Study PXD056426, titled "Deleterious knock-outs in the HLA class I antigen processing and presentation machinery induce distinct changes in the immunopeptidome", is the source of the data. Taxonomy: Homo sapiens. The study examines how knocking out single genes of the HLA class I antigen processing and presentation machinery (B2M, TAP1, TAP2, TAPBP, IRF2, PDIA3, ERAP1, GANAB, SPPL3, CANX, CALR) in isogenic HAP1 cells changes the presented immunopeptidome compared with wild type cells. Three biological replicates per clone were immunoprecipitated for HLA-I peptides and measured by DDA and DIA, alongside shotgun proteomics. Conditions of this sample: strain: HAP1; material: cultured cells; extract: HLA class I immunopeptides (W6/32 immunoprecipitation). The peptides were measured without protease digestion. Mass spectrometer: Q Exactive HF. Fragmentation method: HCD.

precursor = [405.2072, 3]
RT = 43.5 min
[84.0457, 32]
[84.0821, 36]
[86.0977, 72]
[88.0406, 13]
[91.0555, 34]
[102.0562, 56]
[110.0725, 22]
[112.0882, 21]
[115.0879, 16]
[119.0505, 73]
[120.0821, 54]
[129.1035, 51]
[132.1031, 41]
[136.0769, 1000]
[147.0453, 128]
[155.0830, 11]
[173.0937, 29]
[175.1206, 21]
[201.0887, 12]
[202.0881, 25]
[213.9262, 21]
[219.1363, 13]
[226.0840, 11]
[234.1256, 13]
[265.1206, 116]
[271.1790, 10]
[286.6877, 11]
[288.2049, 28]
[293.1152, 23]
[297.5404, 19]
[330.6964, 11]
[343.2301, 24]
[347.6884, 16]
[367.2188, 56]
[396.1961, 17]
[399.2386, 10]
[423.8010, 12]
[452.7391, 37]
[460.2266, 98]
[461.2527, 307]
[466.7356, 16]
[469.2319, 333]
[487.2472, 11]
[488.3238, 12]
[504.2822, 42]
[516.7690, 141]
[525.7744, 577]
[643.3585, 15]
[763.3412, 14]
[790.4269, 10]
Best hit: YENFRSERL
Match confidence: 99%
Formula: C53H80N16O17
Calculated monoisotopic mass: 1212.5887 Da
Explained intensity: 69%
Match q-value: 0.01
Taxon: Homo sapiens
Observed mass: 1212.600 Da
Annotation: 132.1031 is y(1), 288.2049 is y(2), 504.2822 is y(4), 330.6964 is y(5)^2, 461.2527 is y(7)^2, 525.7744 is y(8)^2, 293.1152 is b(2), 271.1790 is y(2)-NH3, 399.2386 is y(3)-H2O, 643.3585 is y(5)-NH3, 790.4269 is y(6)-NH3, 452.7391 is y(7)-NH3^2, 516.7690 is y(8)-H2O^2, 265.1206 is a(2), 84.0457 is immonium E-H2O, 86.0977 is immonium L/I, 102.0562 is immonium E, 112.0882 is immonium R-NH3, 120.0821 is immonium F, 136.0769 is immonium Y